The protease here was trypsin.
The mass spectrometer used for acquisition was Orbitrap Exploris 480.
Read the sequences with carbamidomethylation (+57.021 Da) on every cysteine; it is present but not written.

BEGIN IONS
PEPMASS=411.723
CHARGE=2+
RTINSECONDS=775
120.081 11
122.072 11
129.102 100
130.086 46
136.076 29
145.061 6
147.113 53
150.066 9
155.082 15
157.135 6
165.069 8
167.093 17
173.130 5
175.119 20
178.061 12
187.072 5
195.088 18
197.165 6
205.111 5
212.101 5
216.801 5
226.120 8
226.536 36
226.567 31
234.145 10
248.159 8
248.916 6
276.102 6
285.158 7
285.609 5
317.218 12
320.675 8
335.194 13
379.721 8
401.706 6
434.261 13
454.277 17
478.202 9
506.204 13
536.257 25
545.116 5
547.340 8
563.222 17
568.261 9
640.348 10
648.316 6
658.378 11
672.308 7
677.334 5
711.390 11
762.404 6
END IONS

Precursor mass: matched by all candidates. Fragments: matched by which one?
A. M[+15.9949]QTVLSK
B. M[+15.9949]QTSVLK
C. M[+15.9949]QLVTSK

Best fit: C

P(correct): 99%
Fragment assignments:
m/z 129.10: y1-H2O+
m/z 130.09: y1-NH3+
m/z 147.11: y1+
m/z 212.10: b2-CH4SO+
m/z 234.15: y2+
m/z 276.10: b2+
m/z 335.19: y3+
m/z 434.26: y4+
m/z 547.34: y5+
m/z 658.38: y6-NH3+